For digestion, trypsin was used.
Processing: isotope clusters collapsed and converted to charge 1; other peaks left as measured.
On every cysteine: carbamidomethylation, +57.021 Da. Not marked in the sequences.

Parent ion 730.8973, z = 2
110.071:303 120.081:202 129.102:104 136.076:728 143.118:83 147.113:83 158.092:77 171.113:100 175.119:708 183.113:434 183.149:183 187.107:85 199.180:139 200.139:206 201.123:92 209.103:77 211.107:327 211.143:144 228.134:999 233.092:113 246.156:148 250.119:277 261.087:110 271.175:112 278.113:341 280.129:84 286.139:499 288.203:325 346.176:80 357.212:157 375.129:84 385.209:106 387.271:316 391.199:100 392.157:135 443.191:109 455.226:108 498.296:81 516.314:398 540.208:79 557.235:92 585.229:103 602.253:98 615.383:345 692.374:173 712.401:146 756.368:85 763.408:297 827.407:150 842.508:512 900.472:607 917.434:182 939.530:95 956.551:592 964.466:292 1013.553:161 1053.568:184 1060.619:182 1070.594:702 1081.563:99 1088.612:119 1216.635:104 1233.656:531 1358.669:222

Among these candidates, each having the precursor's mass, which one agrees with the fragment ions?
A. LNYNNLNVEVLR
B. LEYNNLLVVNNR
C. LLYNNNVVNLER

Answer: A
Per candidate, the matched b and y ions number 11 for A, 1 for B and 1 for C.

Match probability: 99%
Assignments: 175.119: y1, 288.203: y2, 387.271: y3, 516.314: y4, 615.383: y5, 842.508: y7, 956.551: y8, 1070.594: y9, 1233.656: y10, 228.134: b2, 391.199: b3, 158.092: y1-NH3, 271.175: y2-NH3, 712.401: y6-NH3, 939.530: y8-NH3, 1053.568: y9-NH3, 1216.635: y10-NH3, 211.107: b2-NH3, 602.253: b5-NH3, 200.139: a2, 250.119: int NY-CO, 278.113: int NY, 392.157: int NYN, 136.076: Imm-Y